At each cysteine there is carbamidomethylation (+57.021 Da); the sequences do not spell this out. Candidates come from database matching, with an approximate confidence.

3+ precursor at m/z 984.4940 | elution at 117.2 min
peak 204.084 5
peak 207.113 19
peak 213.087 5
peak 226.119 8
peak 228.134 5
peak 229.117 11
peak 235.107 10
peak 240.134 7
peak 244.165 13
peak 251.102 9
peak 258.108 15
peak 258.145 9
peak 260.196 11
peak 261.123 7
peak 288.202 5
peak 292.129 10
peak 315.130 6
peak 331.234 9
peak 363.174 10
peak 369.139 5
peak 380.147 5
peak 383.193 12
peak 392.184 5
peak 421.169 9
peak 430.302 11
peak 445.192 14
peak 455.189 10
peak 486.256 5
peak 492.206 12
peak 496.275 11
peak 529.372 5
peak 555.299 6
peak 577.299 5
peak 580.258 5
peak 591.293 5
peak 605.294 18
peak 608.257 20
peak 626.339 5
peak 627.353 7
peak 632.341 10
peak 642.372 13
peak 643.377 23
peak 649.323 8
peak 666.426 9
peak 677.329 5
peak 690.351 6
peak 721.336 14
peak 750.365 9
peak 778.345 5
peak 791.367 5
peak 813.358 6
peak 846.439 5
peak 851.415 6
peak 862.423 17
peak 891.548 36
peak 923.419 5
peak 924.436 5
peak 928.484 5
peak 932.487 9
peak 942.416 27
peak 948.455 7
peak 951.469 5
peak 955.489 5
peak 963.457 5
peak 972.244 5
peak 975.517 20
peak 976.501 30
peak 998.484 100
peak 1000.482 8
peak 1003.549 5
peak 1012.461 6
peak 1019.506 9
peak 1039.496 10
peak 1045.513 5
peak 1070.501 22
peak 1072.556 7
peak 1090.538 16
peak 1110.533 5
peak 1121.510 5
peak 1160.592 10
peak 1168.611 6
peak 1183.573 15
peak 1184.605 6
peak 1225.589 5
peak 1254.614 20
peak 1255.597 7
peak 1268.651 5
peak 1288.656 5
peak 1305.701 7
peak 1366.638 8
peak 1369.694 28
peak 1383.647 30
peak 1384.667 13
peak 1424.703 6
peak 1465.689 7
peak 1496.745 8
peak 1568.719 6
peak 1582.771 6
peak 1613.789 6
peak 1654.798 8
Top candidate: AYGEAIKEIDYETVTTM[Oxidation]EPQHVVAIK
Certainty: 99%
Modified residues: oxidation on M17
Monoisotopic mass: 2950.4634 Da
Precursor mass error: -1.1 ppm
Matched intensity: 31%
Cleavages seen: 16 of 25
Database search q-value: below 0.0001
Organism: Schistosoma mansoni
Neutral mass: 2950.460 Da
Fragment annotation: 207.113 a2; 235.107 b2; 258.108 internal-GEA; 260.196 y2; 292.129 b3; 331.234 y3; 363.174 internal-PQH; 421.169 b4; 430.302 y4; 486.256 internal-KEID; 492.206 b5; 529.372 y5; 577.299 a6; 605.294 b6; 666.426 y6; 862.423 b8; 891.548 y8; 975.517 b9; 1003.549 y9-NH3; 1045.513 y18^2+; 1070.501 b19-H2O^2+; 1090.538 b10; 1268.651 y11; 1369.694 y12; 1465.689 b13-H2O; 1582.771 b14

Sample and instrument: Taxon: Schistosoma mansoni. The sample: material: male posterior third (back end); time: adult, 45 days after mouse infection; sex: male. The protease here was trypsin.